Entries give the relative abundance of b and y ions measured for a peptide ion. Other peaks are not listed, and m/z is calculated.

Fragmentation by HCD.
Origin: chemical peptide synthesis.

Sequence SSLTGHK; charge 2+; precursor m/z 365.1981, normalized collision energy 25
(147.113) 18 y_1
(175.071) 48 b_2
(278.166) 30 y_5 2+
(284.172) 11 y_2
(288.155) 2 b_3
(321.682) 37 y_6 2+
(341.193) 28 y_3
(389.203) 2 b_4
(442.241) 100 y_4
(555.325) 99 y_5
(583.283) 3 b_6
(642.357) 25 y_6

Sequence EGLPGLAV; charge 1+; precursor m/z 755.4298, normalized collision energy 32
(187.071) 3 b_2
(189.123) 2 y_2
(300.155) 4 b_3
(302.207) 2 y_3
(359.229) 2 y_4
(397.208) 5 b_4
(454.230) 8 b_5
(456.282) 100 y_5
(567.314) 11 b_6
(569.366) 3 y_6
(638.351) 6 b_7

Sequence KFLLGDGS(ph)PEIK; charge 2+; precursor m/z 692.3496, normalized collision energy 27
(147.113) 56 y_1
(260.197) 61 y_2
(276.171) 23 b_2
(389.255) 37 b_3
(486.292) 100 y_4
(502.339) 46 b_4
(628.302) 13 y_11 2+
(674.387) 33 b_6
(710.312) 11 y_6
(882.360) 80 y_8
(995.460) 57 b_9
(1108.529) 58 y_10
(1124.502) 30 b_10
(1237.586) 33 b_11
(1255.597) 36 y_11

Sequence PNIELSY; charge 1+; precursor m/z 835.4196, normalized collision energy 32
(182.081) 2 y_1
(212.103) 100 b_2
(269.113) 7 y_2
(325.187) 51 b_3
(382.197) 2 y_3
(454.230) 64 b_4
(567.314) 13 b_5
(654.346) 5 b_6

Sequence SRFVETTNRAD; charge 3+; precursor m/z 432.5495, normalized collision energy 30
(134.045) 12 y_1
(205.082) 4 y_2
(244.140) 27 b_2
(288.640) 7 y_5 2+
(310.164) 3 b_5 2+
(339.164) 4 y_6 2+
(360.687) 3 b_6 2+
(361.183) 15 y_3
(391.209) 65 b_3
(411.211) 6 b_7 2+
(475.226) 98 y_4
(490.277) 100 b_4
(546.283) 8 b_9 2+
(576.274) 88 y_5
(581.802) 3 b_10 2+
(619.320) 69 b_5
(677.321) 65 y_6
(720.367) 9 b_6
(806.364) 9 y_7

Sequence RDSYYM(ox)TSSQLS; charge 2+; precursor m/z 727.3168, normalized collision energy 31
(106.050) 7 y_1
(219.134) 37 y_2
(272.135) 3 b_2
(347.193) 4 y_3
(359.167) 4 b_3
(416.668) 49 b_6 2+
(467.192) 31 b_7 2+
(510.708) 7 b_8 2+
(522.231) 23 b_4
(554.224) 3 b_9 2+
(618.253) 5 b_10 2+
(674.796) 21 b_11 2+
(685.294) 54 b_5
(832.329) 63 b_6
(933.377) 43 b_7
(1020.409) 46 b_8
(1107.441) 25 b_9
(1235.500) 100 b_10

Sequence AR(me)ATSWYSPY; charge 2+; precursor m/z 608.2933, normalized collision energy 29
(182.081) 2 y_1
(279.134) 100 y_2
(366.166) 14 y_3
(469.230) 2 b_8 2+
(501.278) 2 b_5
(517.756) 2 b_9 2+
(687.357) 10 b_6
(850.421) 23 b_7
(937.453) 79 b_8

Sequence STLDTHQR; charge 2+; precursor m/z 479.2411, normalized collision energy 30
(175.119) 17 y_1
(189.087) 32 b_2
(271.146) 11 y_4 2+
(303.178) 20 y_2
(328.659) 12 y_5 2+
(385.201) 45 y_6 2+
(417.198) 3 b_4
(435.725) 21 y_7 2+
(440.236) 23 y_3
(541.284) 54 y_4
(655.305) 1 b_6
(656.311) 100 y_5
(769.395) 72 y_6
(870.443) 3 y_7

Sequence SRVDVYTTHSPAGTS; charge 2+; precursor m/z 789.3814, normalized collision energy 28
(432.209) 100 y_5
(458.236) 20 b_4
(519.241) 33 y_6
(530.265) 13 b_9 2+
(557.304) 7 b_5
(573.781) 47 b_10 2+
(622.307) 7 b_11 2+
(656.300) 13 y_7
(657.826) 47 b_12 2+
(686.336) 33 b_13 2+
(720.367) 13 b_6
(736.860) 33 b_14 2+
(757.348) 7 y_8
(821.415) 7 b_7
(922.463) 13 b_8
(1059.522) 40 b_9
(1146.554) 73 b_10

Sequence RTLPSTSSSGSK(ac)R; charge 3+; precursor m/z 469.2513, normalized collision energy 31
(175.119) 21 y_1
(245.143) 5 y_4 2+
(288.659) 4 y_5 2+
(371.240) 73 b_3
(432.257) 16 y_3
(489.278) 72 y_4
(555.325) 41 b_5
(576.310) 100 y_5
(656.373) 33 b_6
(663.342) 62 y_6
(743.405) 19 b_7
(750.374) 24 y_7

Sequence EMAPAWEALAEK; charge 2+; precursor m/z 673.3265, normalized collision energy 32
(147.113) 12 y_1
(261.090) 55 b_2
(276.155) 9 y_2
(332.127) 9 b_3
(347.193) 22 y_3
(423.721) 2 y_7 2+
(429.180) 1 b_4
(460.277) 13 y_4
(507.766) 100 y_9 2+
(531.314) 30 y_5
(543.285) 15 y_10 2+
(660.356) 36 y_6
(846.436) 71 y_7
(917.473) 46 y_8
(1014.525) 96 y_9
(1085.563) 23 y_10